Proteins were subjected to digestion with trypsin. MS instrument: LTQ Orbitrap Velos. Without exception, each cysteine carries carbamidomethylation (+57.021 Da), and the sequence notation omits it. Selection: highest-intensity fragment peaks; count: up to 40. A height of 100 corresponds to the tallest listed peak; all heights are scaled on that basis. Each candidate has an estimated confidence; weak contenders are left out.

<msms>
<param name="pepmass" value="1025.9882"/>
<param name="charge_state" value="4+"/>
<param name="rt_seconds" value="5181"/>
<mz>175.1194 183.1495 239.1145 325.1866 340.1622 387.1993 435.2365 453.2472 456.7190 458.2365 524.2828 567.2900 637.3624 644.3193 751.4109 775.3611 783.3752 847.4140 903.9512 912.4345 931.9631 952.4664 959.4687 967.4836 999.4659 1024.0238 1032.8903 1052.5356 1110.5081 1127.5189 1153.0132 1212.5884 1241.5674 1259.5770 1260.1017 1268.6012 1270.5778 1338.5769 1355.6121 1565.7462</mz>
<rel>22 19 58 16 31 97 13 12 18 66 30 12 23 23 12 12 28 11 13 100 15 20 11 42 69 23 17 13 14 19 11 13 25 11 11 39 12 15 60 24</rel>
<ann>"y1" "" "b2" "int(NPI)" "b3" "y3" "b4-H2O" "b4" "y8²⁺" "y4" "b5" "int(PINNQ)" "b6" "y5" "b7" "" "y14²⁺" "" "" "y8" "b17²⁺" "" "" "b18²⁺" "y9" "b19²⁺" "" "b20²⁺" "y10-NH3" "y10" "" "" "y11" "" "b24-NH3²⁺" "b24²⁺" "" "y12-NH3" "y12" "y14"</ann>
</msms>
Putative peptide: THTIAINNAN[+0.9840]TFQHQLGALGCSANPINNQSPGNWAPDR, 35% or THTIAINN[+0.9840]ANTFQHQLGALGCSANPINNQSPGNWAPDR, 25% or THTIAINNANTFQHQ[+0.9840]LGALGCSANPINNQSPGNWAPDR, 15% or THTIAINNANTFQ[+0.9840]HQLGALGCSANPINNQSPGNWAPDR, 15%
The doubt is over which residue is modified.
Observed mass: 4099.924 Da